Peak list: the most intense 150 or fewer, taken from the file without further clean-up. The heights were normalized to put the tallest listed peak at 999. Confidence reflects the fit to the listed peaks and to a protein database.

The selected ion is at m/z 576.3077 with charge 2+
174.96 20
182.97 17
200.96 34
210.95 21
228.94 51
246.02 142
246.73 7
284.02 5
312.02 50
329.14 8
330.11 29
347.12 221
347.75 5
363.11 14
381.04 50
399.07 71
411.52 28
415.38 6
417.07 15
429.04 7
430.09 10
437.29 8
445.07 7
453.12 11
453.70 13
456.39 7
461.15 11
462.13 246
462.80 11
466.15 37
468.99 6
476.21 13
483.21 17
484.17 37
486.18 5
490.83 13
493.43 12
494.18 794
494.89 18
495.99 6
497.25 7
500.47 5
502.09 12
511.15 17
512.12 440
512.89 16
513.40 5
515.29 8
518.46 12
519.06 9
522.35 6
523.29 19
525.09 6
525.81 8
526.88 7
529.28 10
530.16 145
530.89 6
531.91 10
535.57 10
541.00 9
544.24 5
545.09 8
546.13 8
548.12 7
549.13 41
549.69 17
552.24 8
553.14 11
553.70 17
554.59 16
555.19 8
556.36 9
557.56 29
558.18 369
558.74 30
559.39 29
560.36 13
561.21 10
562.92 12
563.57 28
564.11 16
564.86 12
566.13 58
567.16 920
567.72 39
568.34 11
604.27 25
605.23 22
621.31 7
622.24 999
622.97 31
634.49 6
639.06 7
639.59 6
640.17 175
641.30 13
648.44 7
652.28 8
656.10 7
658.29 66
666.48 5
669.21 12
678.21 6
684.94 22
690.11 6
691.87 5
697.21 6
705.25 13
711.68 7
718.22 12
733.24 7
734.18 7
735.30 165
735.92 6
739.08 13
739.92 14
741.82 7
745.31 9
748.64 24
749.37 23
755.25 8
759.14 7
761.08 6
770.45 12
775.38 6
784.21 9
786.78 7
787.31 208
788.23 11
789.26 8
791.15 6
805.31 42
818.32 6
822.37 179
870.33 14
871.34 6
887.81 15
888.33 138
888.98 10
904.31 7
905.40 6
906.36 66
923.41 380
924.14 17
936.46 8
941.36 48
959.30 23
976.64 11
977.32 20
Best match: DYSKQIELR (favoured, 80%)
Marked peaks: 174.96 is y1+ | 530.16 is y4+ | 658.29 is y5+ | 494.18 is b4+ | 622.24 is b5+ | 735.30 is b6+ | 977.32 is b8+ | 604.27 is b5-H2O+ | 466.15 is a4+ | 567.16 is parent-H2O++

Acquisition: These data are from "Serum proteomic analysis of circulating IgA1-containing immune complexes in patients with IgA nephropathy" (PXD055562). The specimen is from Homo sapiens. Sample details: material: blood serum; extract: monomeric IgA1 fraction. The protease used was trypsin. MS instrument: LTQ Orbitrap Velos. Fragment masses are of low resolution, good to about 0.5 m/z.